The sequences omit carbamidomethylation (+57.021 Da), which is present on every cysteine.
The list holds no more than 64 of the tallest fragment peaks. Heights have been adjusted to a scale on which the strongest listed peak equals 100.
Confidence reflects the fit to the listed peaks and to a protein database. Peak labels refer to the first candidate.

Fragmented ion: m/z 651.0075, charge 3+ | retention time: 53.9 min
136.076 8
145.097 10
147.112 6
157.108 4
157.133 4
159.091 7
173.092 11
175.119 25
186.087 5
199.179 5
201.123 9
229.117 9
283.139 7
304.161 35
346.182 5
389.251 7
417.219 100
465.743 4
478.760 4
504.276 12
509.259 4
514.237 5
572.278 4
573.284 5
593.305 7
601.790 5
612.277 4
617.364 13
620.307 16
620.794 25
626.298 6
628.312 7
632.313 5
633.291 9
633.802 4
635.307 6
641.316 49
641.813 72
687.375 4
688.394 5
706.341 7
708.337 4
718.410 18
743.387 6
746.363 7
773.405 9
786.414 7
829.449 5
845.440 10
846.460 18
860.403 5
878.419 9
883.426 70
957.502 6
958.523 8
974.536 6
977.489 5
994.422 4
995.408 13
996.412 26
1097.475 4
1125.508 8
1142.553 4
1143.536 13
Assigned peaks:
175.119 y1
389.251 y3
504.276 y4
617.364 y5
718.410 y6
846.460 y7
974.536 y8
173.092 b2
878.419 b8
977.489 b9
157.108 y1-H2O
829.449 y7-NH3
957.502 y8-NH3
478.760 y8-H2O++
593.305 y10-NH3++
860.403 b8-H2O
145.097 a2
136.076 Y immonium
Sequence: TAVAKYDEVQQTLDITR
Estimated probability: 99%
Competing matches: none
PTMs: none
Elemental formula: C84H139N23O30
Theoretical neutral mass: 1950.0058 Da
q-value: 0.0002
Precursor neutral mass: 1950.001 Da

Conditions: The sample was prepared from Nasonia vitripennis. Proteins were subjected to digestion with trypsin. Spectra from Q Exactive HF.